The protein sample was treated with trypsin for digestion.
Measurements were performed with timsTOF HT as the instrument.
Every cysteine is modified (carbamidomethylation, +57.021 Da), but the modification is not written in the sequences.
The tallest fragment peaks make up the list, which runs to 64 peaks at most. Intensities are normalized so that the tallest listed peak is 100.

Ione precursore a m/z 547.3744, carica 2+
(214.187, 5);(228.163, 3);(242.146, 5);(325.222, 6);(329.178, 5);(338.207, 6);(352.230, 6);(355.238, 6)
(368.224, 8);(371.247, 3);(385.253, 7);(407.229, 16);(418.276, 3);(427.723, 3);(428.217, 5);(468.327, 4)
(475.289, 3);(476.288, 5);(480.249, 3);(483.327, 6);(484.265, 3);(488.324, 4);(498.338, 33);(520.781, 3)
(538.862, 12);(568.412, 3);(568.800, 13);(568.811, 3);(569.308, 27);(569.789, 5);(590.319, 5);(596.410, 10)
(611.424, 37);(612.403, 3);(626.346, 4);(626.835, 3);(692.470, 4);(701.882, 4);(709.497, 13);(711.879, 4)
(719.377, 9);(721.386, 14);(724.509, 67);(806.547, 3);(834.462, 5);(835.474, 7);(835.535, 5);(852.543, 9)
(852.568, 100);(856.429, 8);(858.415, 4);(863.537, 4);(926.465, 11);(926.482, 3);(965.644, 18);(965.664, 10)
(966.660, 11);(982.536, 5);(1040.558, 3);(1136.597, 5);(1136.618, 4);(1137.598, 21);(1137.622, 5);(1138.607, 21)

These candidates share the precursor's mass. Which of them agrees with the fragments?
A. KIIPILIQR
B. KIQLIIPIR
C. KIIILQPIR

Answer: B
A count of matched b and y ions gives 3 for A, 10 for B and 6 for C.

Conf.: 0.99
Peak identities: 352.230 = b3-H2O, 368.224 = y3-NH3, 385.253 = y3, 418.276 = y7-NH3(2+), 483.327 = b4, 498.338 = y4, 538.862 = parent-NH3(2+), 596.410 = b5, 611.424 = y5, 692.470 = b6-NH3, 709.497 = b6, 724.509 = y6, 806.547 = b7, 835.535 = y7-NH3, 852.568 = y7, 965.644 = y8